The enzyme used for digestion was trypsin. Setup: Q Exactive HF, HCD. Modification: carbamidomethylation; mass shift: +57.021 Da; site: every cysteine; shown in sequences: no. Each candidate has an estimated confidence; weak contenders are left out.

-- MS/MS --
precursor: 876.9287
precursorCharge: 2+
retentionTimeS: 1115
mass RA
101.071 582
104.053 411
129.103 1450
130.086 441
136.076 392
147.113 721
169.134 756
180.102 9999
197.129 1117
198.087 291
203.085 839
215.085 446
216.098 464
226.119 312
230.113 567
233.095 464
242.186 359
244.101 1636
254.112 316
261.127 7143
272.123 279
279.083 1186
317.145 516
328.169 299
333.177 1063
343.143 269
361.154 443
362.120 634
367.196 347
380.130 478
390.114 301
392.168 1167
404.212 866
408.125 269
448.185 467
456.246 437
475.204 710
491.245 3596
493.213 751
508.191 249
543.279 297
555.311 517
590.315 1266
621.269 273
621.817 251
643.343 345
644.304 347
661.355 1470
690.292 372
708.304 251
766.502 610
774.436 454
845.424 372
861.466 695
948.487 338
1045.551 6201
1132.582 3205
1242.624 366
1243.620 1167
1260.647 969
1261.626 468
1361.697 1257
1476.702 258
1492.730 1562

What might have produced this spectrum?
IM[Oxidation]MTQSPSSLAVSAGEK [99%]

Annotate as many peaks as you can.
y1 (147.113) | y3 (333.177) | y4 (404.212) | y5 (491.245) | y6 (590.315) | y7 (661.355) | y8 (774.436) | y9 (861.466) | y11 (1045.551) | y12 (1132.582) | y13 (1260.647) | y14 (1361.697) | y15 (1492.730) | b2 (261.127) | b3 (392.168) | b4 (493.213) | b5 (621.269) | b6 (708.304) | y1-H2O (129.103) | y1-NH3 (130.086) | y7-H2O (643.343) | y13-H2O (1242.624) | y13-NH3 (1243.620) | y13-H2O++ (621.817) | b2-CH4SO (197.129) | b3-CH4SO (328.169) | b4-H2O (475.204) | b6-CH4SO (644.304) | b6-H2O (690.292) | QS-H2O internal (198.087) | MT-H2O internal (215.085) | QS internal (216.098) | TQ internal (230.113) | MT internal (233.095) | SPS-H2O internal (254.112) | SPS internal (272.123) | M[Oxidation]M internal (279.083) | TQS internal (317.145) | MTQ-H2O internal (343.143) | MTQ internal (361.154) | M[Oxidation]MT-H2O internal (362.120) | M[Oxidation]MT internal (380.130) | MTQS internal (448.185) | PSSLA internal (456.246) | M[Oxidation]MTQ internal (508.191) | PSSLAV internal (555.311) | immonium Q (101.071) | immonium M (104.053)

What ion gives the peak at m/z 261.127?
The annotation at m/z 261.127 is b2, which stands for the first 2 residues (IM), charge 1+.